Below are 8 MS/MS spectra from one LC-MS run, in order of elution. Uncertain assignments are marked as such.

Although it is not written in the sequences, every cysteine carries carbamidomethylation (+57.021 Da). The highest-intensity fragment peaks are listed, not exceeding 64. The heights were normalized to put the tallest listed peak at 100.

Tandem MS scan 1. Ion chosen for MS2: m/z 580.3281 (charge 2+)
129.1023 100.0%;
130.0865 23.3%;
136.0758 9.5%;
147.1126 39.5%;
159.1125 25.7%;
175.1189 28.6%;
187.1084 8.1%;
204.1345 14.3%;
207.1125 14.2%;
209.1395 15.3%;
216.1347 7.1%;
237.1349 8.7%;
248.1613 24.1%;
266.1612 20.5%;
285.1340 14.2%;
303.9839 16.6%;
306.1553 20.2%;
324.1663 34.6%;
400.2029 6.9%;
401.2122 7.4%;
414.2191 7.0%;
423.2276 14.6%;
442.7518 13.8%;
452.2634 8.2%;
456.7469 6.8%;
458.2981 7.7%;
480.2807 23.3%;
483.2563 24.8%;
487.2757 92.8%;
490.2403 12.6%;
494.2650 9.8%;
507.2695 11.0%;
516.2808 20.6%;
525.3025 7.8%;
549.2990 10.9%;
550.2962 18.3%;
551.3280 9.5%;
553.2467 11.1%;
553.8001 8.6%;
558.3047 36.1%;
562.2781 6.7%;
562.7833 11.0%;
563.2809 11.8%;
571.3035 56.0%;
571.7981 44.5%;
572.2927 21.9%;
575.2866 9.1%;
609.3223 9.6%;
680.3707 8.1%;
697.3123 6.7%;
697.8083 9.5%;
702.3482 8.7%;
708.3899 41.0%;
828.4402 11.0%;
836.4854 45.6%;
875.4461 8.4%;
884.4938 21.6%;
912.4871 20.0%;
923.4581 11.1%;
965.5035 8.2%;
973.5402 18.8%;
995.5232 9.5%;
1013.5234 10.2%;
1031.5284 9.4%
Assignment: SVHKVEPITK with a sodium ion in place of a proton (+21.982 Da) (unlocalised)
Posterior probability: 90%
Labelled peaks: y_1 (147.1126), y_2 (248.1613), y_4 (458.2981), y_5 (609.3223), y_6 (708.3899), y_7 (836.4854), y_8 (973.5402), y_8 2+ (487.2757), b_2 (187.1084), b_3 (324.1663), b_4 (452.2634), b_5 (551.3280), b_6 (702.3482), b_7 2+ (400.2029), b_8 (912.4871), b_8 2+ (456.7469), b_9 (1013.5234), b_9 2+ (507.2695), y_1-H2O (129.1023), y_1-NH3 (130.0865), b_3-H2O (306.1553), b_9-H2O (995.5232), a_2 (159.1125), a_8 (884.4938)

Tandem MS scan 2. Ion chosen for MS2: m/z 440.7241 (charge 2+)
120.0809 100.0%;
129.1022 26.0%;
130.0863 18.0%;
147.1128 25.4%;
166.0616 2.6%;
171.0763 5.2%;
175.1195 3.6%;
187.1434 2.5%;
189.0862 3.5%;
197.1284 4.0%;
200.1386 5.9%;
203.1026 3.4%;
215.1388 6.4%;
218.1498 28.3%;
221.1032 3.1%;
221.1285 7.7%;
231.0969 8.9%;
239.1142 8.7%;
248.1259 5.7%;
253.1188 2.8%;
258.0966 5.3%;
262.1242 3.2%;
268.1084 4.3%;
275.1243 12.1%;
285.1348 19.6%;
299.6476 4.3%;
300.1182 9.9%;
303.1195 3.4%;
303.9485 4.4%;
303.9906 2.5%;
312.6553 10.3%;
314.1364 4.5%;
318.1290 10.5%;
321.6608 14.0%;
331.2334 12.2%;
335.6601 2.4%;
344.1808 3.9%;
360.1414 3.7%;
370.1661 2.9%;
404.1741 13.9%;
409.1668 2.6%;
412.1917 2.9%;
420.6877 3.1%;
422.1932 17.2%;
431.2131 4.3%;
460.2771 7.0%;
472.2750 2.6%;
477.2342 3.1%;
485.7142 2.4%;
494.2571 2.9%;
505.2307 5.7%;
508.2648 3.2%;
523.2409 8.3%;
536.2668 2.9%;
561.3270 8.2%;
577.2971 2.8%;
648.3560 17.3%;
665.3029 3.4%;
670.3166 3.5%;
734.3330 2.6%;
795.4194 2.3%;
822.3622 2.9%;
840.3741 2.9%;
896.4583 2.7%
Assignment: GFDETLAK
Posterior probability: 25%
Labelled peaks: y_1 (147.1128), y_2 (218.1498), y_3 (331.2334), y_5 (561.3270), b_7 (734.3330), y_1-H2O (129.1022), y_1-NH3 (130.0863), y_2-H2O (200.1386), internal ETL (344.1808), immonium F (120.0809)

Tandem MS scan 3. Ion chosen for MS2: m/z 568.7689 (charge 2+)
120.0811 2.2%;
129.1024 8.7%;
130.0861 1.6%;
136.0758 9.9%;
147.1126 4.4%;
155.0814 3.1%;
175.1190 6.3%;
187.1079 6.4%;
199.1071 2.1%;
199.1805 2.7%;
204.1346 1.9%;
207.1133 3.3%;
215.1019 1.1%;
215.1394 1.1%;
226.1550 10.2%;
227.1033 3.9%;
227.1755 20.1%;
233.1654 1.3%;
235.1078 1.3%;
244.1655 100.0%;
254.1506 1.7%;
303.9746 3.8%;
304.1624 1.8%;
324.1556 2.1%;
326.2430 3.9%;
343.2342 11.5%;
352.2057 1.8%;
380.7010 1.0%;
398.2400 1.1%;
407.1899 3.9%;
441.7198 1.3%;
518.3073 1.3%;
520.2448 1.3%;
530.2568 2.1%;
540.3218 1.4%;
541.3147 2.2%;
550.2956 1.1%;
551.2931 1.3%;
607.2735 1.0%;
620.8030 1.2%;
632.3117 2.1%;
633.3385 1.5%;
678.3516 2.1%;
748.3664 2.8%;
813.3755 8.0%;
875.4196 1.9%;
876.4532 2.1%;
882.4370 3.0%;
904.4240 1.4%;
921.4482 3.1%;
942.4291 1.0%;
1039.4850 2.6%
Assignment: PPEPGEPEER
Posterior probability: 80%
Labelled peaks: y_1 (175.1190), y_2 (304.1624), y_4 (530.2568), y_7 (813.3755), y_7 2+ (407.1899), y_8 (942.4291), y_9 (1039.4850), y_9 2+ (520.2448), b_3 (324.1556), b_6 (607.2735)

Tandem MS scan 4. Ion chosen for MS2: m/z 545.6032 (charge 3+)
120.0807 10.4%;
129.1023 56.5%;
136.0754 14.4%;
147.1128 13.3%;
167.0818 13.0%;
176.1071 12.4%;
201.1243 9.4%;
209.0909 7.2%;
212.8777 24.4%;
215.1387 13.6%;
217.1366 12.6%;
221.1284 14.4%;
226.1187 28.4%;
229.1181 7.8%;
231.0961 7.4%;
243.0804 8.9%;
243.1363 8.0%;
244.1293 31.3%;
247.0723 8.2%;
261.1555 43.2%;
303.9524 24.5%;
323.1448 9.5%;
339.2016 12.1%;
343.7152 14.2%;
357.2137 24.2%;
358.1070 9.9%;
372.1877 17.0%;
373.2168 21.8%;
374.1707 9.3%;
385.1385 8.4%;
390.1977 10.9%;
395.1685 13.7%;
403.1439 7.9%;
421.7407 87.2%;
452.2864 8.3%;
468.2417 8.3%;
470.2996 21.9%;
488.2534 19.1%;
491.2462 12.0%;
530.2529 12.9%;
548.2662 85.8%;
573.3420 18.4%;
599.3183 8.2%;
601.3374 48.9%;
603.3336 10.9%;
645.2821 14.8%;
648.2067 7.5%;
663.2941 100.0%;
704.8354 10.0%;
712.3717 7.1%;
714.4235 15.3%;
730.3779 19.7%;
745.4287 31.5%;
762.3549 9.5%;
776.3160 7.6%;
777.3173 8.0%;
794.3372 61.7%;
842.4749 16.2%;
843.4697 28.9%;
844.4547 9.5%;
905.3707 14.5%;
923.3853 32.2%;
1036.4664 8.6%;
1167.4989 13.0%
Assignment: none found

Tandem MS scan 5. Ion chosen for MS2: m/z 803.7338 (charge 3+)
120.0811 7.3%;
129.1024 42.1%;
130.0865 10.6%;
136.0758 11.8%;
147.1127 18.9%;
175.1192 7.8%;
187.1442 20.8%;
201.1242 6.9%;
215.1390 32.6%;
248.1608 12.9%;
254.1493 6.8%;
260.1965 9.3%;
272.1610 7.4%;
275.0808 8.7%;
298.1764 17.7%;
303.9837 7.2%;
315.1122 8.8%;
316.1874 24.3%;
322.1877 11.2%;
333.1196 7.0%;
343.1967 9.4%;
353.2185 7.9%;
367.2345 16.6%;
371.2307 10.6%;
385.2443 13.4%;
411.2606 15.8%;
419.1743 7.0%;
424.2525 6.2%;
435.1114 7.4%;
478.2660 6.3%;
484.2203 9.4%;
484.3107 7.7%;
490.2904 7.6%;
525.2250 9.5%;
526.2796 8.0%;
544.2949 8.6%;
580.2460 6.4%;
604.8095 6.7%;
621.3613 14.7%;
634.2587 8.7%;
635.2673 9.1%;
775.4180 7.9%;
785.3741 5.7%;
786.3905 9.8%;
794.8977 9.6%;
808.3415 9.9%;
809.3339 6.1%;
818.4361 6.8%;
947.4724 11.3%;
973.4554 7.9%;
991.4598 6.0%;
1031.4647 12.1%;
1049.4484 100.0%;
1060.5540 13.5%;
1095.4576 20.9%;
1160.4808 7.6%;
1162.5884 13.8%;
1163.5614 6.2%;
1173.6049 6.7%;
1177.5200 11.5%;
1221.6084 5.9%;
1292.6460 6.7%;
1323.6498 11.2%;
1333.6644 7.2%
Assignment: KLGEMWNNLN[Deamidated]DSEKQPYITK
Posterior probability: 85%
Error: +4.7 ppm
Labelled peaks: y_1 (147.1127), y_2 (248.1608), y_5 (621.3613), y_10 2+ (604.8095), y_11 (1323.6498), y_16 2+ (991.4598), b_8 (973.4554), y_1-H2O (129.1024), y_1-NH3 (130.0865), immonium Y (136.0758)

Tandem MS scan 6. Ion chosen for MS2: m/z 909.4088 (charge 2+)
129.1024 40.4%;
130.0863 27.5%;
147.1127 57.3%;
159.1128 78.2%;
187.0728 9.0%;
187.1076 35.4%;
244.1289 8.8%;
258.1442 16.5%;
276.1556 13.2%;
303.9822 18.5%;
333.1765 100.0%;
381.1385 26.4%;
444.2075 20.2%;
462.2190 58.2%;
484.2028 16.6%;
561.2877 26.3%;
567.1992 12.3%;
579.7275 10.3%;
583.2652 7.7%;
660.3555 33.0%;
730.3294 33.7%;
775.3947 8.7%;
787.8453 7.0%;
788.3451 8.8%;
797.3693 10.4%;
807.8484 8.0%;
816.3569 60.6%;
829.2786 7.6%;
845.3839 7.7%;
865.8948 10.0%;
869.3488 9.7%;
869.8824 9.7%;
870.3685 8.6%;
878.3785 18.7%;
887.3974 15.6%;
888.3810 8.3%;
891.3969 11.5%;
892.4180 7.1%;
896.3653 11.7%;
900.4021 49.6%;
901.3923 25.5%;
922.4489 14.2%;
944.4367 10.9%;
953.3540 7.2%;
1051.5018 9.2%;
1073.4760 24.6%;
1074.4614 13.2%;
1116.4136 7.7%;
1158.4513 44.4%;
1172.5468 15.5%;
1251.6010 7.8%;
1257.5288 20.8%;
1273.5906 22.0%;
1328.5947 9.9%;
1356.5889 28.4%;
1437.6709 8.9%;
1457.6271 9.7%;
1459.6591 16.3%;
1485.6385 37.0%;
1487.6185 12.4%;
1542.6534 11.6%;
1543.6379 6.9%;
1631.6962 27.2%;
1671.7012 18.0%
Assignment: SVGDGETVEFDVVEGEK, carrying a sodium ion in place of a proton (+21.982 Da) at an undetermined site
Posterior probability: 90%
Labelled peaks: y_1 (147.1127), y_2 (276.1556), y_3 (333.1765), y_4 (462.2190), y_5 (561.2877), y_6 (660.3555), y_7 (775.3947), y_8 (922.4489), y_9 (1051.5018), y_11 (1251.6010), y_13 (1459.6591), y_13 2+ (730.3294), y_14 2+ (787.8453), y_15 (1631.6962), y_15 2+ (816.3569), y_16 2+ (865.8948), b_2 (187.1076), b_3 (244.1289), b_6 (567.1992), b_9 (896.3653), b_11 (1158.4513), b_12 (1257.5288), b_13 (1356.5889), b_14 (1485.6385), b_15 (1542.6534), b_16 (1671.7012), y_1-H2O (129.1024), y_1-NH3 (130.0863), y_2-H2O (258.1442), y_4-H2O (444.2075), y_15-NH3 2+ (807.8484), a_2 (159.1128), a_13 (1328.5947), prec-H2O 2+ (900.4021), internal EG (187.0728), y_14 2+ iso1 (788.3451)

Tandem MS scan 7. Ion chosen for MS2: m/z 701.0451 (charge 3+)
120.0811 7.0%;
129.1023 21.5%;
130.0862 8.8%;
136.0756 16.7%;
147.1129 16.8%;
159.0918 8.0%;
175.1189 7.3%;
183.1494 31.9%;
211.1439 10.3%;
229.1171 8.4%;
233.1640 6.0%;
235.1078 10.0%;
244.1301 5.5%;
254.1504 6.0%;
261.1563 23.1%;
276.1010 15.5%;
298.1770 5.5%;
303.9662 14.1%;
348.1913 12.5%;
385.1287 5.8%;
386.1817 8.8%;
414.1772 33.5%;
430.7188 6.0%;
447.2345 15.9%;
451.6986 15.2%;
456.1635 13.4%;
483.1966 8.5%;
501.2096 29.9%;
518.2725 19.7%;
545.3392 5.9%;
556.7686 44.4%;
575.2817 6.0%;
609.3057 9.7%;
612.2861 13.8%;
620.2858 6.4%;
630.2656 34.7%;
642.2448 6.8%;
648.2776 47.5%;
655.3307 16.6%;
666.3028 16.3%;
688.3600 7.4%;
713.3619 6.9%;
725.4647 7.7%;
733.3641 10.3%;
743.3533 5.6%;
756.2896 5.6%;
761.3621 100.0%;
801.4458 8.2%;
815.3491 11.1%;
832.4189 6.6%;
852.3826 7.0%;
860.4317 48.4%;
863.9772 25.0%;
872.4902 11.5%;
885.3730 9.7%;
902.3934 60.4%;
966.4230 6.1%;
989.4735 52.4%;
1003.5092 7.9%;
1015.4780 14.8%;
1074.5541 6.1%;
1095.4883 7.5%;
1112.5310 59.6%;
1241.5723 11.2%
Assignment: no peptide assigned

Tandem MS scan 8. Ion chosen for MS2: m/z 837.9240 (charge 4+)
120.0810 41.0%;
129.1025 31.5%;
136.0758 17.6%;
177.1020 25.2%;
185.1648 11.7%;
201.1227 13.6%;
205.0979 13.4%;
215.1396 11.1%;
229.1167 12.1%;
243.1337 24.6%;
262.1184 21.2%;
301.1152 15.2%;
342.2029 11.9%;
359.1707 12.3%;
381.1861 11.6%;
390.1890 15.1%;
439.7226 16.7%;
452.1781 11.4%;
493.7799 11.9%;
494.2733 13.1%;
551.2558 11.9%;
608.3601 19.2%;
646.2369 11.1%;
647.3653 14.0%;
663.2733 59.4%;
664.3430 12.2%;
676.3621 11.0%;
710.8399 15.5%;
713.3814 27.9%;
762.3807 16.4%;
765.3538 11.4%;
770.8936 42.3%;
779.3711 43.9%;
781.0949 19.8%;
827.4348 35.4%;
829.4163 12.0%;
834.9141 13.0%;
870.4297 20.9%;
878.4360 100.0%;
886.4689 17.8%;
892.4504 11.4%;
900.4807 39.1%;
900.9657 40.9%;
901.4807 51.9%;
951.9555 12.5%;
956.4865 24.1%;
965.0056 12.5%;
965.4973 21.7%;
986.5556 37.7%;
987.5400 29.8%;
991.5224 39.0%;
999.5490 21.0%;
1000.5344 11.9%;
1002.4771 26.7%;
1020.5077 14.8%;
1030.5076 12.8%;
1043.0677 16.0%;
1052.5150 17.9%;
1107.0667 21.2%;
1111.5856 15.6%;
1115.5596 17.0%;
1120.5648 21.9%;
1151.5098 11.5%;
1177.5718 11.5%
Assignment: not identified

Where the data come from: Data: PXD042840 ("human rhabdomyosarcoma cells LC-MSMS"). The sample is from Homo sapiens. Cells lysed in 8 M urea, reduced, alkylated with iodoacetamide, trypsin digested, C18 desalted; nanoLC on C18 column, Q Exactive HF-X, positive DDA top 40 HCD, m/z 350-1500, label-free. Recorded for this sample: strain: RD cell line; EV-A71 strain H; material: cells; medium: DMEM with 2% FBS; treatment: EV-A71 infection + vehicle (PBS); dose: MOI 0.01; time: 24 h. Protein cleavage by trypsin. Fragmentation was done with HCD.